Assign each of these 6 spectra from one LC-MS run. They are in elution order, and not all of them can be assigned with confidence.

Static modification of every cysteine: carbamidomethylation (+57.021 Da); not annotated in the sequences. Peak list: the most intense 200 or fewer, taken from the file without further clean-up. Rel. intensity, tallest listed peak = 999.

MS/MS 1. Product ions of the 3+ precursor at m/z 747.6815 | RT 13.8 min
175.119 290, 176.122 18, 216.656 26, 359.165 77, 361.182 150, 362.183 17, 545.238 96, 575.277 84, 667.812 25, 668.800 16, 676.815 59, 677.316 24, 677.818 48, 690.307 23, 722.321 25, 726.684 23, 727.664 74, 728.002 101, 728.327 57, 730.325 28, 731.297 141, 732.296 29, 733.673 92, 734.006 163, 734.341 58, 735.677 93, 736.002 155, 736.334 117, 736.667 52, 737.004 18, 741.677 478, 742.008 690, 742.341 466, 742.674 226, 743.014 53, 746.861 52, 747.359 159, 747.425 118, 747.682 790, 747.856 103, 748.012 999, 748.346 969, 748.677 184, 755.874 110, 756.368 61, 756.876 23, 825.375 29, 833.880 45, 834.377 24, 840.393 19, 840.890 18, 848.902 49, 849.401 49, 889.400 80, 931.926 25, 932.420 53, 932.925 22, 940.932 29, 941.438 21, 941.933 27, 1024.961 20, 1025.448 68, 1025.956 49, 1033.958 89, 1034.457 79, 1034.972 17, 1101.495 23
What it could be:
1. RSDADADRPRPDQADVDADR - 0.90
Mods: none
Intensity explained: 80%
Bond coverage: 9 of 19
Observed mass: 2240.023 Da
Peak labels:
748.01 → precursor+++ 13C
748.35 → precursor+++ 13C2
747.68 → precursor+++
742.01 → precursor-H2O+++ 13C
741.68 → precursor-H2O+++
742.34 → precursor-H2O+++ 13C2
175.12 → y1+
742.67 → precursor-H2O+++ 13C3
748.68 → precursor+++ 13C3
361.18 → y3+
731.30 → b7+
755.87 → y13++
545.24 → b5+
1033.96 → b19++
575.28 → y5+
889.40 → y8+
1034.46 → b19++ 13C
359.17 → b3+
1025.45 → b19-NH3++
676.82 → b12++
932.42 → b17-NH3++
848.90 → y15++
849.40 → y15++ 13C
1025.96 → b19-NH3++ 13C
833.88 → b15++
732.30 → b7+ 13C
940.93 → b17++
825.38 → b15-NH3++
941.93 → b17++ 13C2
667.81 → b12-H2O++
931.93 → b17-H2O++
677.32 → b12++ 13C
834.38 → b15++ 13C
690.31 → y6+
1101.50 → y10+
932.93 → b17-NH3++ 13C
941.44 → b17++ 13C
1024.96 → b19-H2O++
840.39 → y15-NH3++
840.89 → y15-NH3++ 13C
176.12 → y1+ 13C
362.18 → y3+ 13C

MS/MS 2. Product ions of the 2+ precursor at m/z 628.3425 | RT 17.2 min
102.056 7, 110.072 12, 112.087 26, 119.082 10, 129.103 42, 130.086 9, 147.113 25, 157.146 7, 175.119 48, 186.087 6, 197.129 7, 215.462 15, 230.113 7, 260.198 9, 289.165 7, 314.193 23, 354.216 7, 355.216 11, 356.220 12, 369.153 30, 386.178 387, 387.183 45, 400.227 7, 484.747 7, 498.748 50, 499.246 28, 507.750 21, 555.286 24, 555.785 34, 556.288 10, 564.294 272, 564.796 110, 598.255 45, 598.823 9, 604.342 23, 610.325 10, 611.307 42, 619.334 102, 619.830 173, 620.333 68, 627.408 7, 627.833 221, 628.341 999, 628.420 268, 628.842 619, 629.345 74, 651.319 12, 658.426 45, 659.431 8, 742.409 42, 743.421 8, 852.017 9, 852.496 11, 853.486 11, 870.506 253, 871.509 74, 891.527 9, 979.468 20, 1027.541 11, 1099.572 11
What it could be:
1. RNDPDRLELK - 0.99
Mods: none
Intensity explained: 71%
Bond coverage: 5 of 9
Observed mass: 1254.670 Da
Peak labels:
628.34 → precursor++
628.84 → precursor++ 13C
386.18 → b3+
870.51 → y7+
619.83 → precursor-NH3++
619.33 → precursor-H2O++
629.35 → precursor++ 13C2
871.51 → y7+ 13C
620.33 → precursor-NH3++ 13C
498.75 → b8++
598.26 → b5+
387.18 → b3+ 13C
658.43 → y5+
129.10 → y1-H2O+
369.15 → b3-NH3+
499.25 → b8++ 13C
112.09 → immonium R-NH3
147.11 → y1+
555.29 → b9++
979.47 → b8-NH3+
356.22 → internal-LEL
853.49 → y7-NH3+
852.50 → y7-H2O+
1099.57 → y9+
130.09 → y1-NH3+
260.20 → y2+
659.43 → y5+ 13C
102.06 → immonium E

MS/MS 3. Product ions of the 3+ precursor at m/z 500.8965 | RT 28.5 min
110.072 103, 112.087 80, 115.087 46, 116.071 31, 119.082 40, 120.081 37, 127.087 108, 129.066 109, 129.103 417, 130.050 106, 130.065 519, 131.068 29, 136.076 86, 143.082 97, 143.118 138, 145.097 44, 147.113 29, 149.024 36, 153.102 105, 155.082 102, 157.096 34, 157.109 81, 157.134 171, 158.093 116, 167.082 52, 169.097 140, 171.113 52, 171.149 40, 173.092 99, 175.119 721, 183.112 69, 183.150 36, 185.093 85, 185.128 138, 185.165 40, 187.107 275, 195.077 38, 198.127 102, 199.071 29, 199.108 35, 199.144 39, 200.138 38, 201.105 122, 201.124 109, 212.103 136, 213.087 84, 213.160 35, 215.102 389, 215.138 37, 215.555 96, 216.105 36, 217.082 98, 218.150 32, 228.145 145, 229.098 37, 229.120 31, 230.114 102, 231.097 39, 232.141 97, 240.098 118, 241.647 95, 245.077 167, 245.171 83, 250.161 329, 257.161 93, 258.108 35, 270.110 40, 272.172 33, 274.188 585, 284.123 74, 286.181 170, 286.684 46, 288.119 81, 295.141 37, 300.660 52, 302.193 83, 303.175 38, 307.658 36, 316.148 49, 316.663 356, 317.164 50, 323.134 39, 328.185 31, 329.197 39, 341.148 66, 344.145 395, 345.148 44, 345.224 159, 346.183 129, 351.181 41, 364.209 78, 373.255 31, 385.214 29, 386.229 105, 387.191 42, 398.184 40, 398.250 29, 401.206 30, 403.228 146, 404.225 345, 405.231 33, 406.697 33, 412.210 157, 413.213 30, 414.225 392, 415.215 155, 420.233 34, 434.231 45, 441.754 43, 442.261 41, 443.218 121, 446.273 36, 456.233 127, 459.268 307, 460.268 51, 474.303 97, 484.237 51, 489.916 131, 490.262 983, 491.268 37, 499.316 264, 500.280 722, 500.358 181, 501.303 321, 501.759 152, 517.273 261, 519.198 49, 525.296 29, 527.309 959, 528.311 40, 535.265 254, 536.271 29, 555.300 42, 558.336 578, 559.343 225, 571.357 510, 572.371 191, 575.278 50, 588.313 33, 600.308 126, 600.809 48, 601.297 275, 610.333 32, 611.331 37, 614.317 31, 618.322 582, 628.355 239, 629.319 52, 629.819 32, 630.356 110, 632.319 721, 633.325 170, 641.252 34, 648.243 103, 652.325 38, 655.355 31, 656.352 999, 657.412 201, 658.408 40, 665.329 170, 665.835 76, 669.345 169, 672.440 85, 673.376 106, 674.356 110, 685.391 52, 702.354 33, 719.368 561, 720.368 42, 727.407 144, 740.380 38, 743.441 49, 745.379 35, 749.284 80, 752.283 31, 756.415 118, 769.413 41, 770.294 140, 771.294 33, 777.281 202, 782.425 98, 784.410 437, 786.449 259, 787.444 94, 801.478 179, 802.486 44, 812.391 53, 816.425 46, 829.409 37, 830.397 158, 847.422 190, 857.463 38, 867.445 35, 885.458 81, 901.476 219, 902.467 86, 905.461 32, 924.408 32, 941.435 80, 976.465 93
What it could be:
1. GPGENADEVPMTAGR - 0.90
Mods: none
Intensity explained: 14%
Bond coverage: 11 of 14
Observed mass: 1499.668 Da
Peak labels:
632.32 → y6+
175.12 → y1+
316.66 → y6++
404.23 → y4+
535.27 → y5+
633.33 → y6+ 13C
770.29 → b8+
212.10 → b3+
158.09 → y1-NH3+
127.09 → a2+
155.08 → b2+
232.14 → y2+
157.11 → y1-H2O+
112.09 → immonium R-NH3
341.15 → b4+
317.16 → y6++ 13C
323.13 → b4-H2O+
303.18 → y3+
307.66 → y6-H2O++
641.25 → b7+
405.23 → y4+ 13C
771.29 → b8+ 13C
752.28 → b8-H2O+
536.27 → y5+ 13C

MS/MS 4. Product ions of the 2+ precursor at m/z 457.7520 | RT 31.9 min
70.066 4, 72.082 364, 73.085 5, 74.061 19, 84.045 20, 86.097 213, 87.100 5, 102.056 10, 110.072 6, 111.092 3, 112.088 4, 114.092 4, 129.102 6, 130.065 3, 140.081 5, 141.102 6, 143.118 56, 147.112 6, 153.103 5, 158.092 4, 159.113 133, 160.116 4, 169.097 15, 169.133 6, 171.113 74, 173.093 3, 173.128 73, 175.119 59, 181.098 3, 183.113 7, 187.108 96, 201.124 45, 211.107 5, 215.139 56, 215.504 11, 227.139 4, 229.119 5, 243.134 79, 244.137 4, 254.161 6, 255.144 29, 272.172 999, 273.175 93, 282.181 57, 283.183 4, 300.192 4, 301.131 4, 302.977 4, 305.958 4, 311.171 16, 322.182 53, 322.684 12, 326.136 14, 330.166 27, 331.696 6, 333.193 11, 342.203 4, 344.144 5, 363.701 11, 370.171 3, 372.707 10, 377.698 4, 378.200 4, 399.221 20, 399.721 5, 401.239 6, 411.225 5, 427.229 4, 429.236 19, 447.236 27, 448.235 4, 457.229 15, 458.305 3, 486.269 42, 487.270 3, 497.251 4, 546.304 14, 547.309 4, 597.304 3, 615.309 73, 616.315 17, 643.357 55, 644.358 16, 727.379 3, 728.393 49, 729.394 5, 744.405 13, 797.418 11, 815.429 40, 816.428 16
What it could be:
1. VSLEVDPR - 0.99
Mods: none
Intensity explained: 84%
Bond coverage: 6 of 7
Observed mass: 913.489 Da
Peak labels:
272.17 → y2+
72.08 → immonium V
86.10 → immonium L/I
159.11 → a2+
187.11 → b2+
273.18 → y2+ 13C
243.13 → internal-LE
615.31 → y5+
173.13 → internal-SL-CO
175.12 → y1+
282.18 → b3-H2O+
215.14 → internal-LE-CO
728.39 → y6+
201.12 → internal-SL
486.27 → y4+
815.43 → y7+
255.14 → y2-NH3+
330.17 → internal-SLE
84.05 → immonium E-H2O
429.24 → b4+
616.32 → y5+ 13C
816.43 → y7+ 13C
169.10 → b2-H2O+
457.23 → internal-LEVD
326.14 → internal-EVD-H2O
797.42 → y7-H2O+
102.06 → immonium E
183.11 → internal-SL-H2O
401.24 → a4+
254.16 → y2-H2O+
73.09 → immonium V 13C
211.11 → internal-EV-H2O
87.10 → immonium L/I 13C
344.14 → internal-EVD
411.23 → b4-H2O+
729.39 → y6+ 13C
229.12 → internal-EV
342.20 → internal-LEV
158.09 → y1-NH3+
160.12 → a2+ 13C
283.18 → b3-H2O+ 13C
70.07 → immonium P
300.19 → b3+
244.14 → internal-LE 13C
112.09 → immonium R-NH3
487.27 → y4+ 13C
370.17 → y3-NH3+
597.30 → y5-H2O+
Likely interfering peptide: VATPVNWK (2+, m/z 457.76): y1+ 147.11, b2+ 171.11, y2+ 333.19, y3+ 447.24, y4+ 546.30, y5+ 643.36, y6+ 744.41

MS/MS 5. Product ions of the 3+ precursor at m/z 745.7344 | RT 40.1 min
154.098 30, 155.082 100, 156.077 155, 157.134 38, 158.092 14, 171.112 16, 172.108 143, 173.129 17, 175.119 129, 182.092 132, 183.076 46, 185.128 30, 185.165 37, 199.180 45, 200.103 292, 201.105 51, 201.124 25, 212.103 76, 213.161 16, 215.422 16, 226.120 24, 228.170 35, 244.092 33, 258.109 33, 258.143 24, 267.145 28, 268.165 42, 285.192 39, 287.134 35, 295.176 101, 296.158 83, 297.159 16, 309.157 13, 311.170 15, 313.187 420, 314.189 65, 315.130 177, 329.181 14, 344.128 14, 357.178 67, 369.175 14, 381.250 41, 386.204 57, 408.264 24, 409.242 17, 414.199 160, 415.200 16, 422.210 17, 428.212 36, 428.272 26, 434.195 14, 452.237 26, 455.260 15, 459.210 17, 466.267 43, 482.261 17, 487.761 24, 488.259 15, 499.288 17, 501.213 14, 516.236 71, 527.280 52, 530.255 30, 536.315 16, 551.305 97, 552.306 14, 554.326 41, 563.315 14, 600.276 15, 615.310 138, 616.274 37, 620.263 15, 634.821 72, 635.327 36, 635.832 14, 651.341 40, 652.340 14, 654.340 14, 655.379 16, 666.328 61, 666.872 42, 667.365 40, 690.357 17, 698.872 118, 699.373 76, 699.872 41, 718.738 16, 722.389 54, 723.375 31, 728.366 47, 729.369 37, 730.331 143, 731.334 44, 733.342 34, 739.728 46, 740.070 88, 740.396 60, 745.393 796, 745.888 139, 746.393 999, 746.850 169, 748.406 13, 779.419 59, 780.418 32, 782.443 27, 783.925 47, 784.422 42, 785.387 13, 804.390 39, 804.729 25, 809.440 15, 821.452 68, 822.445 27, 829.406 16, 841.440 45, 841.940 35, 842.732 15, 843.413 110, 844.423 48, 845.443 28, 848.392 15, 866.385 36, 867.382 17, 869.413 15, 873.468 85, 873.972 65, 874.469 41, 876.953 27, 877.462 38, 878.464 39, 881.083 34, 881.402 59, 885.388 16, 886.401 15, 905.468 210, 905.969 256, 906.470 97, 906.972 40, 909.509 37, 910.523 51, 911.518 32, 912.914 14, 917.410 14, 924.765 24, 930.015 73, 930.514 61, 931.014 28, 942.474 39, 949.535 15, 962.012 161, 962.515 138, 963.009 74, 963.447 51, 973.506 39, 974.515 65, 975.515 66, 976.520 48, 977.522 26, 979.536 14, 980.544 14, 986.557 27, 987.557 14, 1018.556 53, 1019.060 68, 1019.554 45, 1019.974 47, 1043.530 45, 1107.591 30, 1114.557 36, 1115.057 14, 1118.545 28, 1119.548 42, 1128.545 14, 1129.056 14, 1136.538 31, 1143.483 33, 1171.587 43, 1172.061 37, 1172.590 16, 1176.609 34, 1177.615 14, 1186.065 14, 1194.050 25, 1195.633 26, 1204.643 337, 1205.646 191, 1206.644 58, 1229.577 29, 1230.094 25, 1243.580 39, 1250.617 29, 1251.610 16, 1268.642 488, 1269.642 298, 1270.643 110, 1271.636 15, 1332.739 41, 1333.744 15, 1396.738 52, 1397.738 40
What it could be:
1. QAIIGADAVKPGATVIDVGM(+15.99)HR - 0.99
Mods: oxidation on M20
Intensity explained: 58%
Bond coverage: 17 of 21
Observed mass: 2234.181 Da
Peak labels:
1268.64 → y12+
313.19 → b3+
1204.64 → y12-CH4SO+
1269.64 → y12+ 13C
200.10 → b2+
905.97 → y18++ 13C
905.47 → y18++
1205.65 → y12-CH4SO+ 13C
315.13 → internal-GADA
962.01 → y19++
730.33 → y6+
172.11 → a2+
962.52 → y19++ 13C
182.09 → b2-H2O+
175.12 → y1+
698.87 → y13++
843.41 → y7+
1270.64 → y12+ 13C2
295.18 → b3-H2O+
155.08 → internal-PG
551.31 → y5-CH4SO+
906.47 → y18++ 13C2
873.47 → y18-CH4SO++
296.16 → b3-NH3+
699.37 → y13++ 13C
963.01 → y19++ 13C2
930.02 → y19-CH4SO++
634.82 → y12++
516.24 → y4+
1019.06 → y20++ 13C
821.45 → b9-H2O+
357.18 → internal-IGAD
314.19 → b3+ 13C
873.97 → y18-CH4SO++ 13C
666.33 → y6-CH4SO+
930.51 → y19-CH4SO++ 13C
779.42 → y7-CH4SO+
1206.64 → y12-CH4SO+ 13C2
722.39 → b8-H2O+
1018.56 → y20++
1396.74 → y13+
201.11 → b2+ 13C
844.42 → y7+ 13C
783.93 → y15++
739.73 → precursor-H2O+++
183.08 → b2-NH3+
1043.53 → y9+
1019.55 → y20++ 13C2
841.44 → y16++
731.33 → y6+ 13C
1171.59 → y11+
466.27 → b5-NH3+
784.42 → y15++ 13C
666.87 → y13-CH4SO++
874.47 → y18-CH4SO++ 13C2
1332.74 → y13-CH4SO+
554.33 → b6+
699.87 → y13++ 13C2
906.97 → y18++ 13C3
1397.74 → y13+ 13C
651.34 → b7-H2O+
942.47 → y8+
285.19 → a3+
877.46 → y17++ 13C
157.13 → internal-AI-CO
185.17 → internal-VI-CO
635.33 → y12++ 13C
228.17 → internal-VK
841.94 → y16++ 13C
258.11 → internal-ADA
244.09 → internal-GAD
780.42 → y7-CH4SO+ 13C
185.13 → internal-AI
1107.59 → y11-CH4SO+
931.01 → y19-CH4SO++ 13C2
986.56 → y20-CH4SO++
876.95 → y17++
452.24 → y4-CH4SO+
201.12 → internal-TV
226.12 → internal-PGA
408.26 → b4-H2O+
173.13 → internal-TV-CO
409.24 → b4-NH3+
422.21 → y7++
459.21 → y3+
690.36 → y13-NH3++
297.16 → b3-NH3+ 13C
1172.59 → y11+ 13C
536.32 → b6-H2O+
213.16 → internal-VI
171.11 → internal-IG
1271.64 → y12+ 13C3
809.44 → y16-CH4SO++
1333.74 → y13-CH4SO+ 13C
980.54 → y9-CH4SO+ 13C
635.83 → y12++ 13C2
552.31 → y5-CH4SO+ 13C
158.09 → y1-NH3+
979.54 → y9-CH4SO+
329.18 → internal-GATV
652.34 → b7-H2O+ 13C
748.41 → y14++

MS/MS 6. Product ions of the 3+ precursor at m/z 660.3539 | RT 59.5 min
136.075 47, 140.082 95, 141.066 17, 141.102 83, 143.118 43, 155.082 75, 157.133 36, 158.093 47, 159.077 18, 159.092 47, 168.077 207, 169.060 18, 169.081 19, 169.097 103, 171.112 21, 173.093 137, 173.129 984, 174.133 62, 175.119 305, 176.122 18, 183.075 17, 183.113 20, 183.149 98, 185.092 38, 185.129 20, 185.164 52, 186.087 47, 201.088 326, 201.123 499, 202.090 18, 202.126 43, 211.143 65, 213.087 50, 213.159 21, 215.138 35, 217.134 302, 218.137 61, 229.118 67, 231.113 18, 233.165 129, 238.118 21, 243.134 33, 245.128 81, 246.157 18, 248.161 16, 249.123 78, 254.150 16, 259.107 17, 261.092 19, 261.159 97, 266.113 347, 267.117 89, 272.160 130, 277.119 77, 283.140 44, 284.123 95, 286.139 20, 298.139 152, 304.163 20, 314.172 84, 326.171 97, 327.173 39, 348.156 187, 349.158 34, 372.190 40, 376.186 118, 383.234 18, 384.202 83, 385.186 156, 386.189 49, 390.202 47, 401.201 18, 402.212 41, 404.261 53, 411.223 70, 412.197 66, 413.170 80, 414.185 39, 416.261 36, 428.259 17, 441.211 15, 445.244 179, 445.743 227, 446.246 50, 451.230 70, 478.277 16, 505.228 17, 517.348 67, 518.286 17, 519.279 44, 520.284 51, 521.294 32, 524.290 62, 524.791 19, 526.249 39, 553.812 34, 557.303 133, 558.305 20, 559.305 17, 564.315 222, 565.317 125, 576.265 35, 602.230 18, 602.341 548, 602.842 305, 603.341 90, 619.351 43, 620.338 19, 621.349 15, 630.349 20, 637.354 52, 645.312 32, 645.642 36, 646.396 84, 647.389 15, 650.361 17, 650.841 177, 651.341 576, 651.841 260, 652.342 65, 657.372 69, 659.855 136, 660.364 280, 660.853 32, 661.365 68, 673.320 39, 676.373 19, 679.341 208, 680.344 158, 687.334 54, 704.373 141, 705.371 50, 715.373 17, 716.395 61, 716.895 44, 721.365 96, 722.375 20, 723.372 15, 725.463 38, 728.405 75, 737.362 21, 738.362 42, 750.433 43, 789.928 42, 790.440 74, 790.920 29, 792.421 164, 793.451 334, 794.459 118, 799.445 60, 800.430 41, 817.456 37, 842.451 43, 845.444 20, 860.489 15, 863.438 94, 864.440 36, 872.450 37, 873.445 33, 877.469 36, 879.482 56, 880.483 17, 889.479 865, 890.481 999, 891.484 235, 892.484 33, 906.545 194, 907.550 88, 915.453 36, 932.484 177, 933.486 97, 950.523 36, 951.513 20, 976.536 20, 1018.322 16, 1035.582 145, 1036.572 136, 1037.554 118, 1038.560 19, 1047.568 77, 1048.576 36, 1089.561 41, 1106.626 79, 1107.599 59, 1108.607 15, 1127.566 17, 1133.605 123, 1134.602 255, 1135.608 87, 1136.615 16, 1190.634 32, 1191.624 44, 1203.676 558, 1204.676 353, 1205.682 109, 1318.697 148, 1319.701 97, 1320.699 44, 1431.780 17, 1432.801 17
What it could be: unassigned
Observed mass: 1978.040 Da
Part of the spectrum fits: QGPFPLDLFER (2+, m/z 659.84): y1+ 175.12, b2+ 186.09, b3+ 283.14, y2+ 304.16, y3+ 451.23, y4+ 564.32, y5+ 679.34, y6+ 792.42, y7+ 889.48, y9+ 1133.61

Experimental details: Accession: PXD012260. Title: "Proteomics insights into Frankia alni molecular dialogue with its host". The biological source of the sample is Frankia alni ACN14a. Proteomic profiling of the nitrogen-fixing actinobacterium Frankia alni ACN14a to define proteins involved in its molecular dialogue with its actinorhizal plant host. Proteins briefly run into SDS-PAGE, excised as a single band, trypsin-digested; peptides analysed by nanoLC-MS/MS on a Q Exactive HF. The sample: strain: ACN14a. enzyme=trypsin.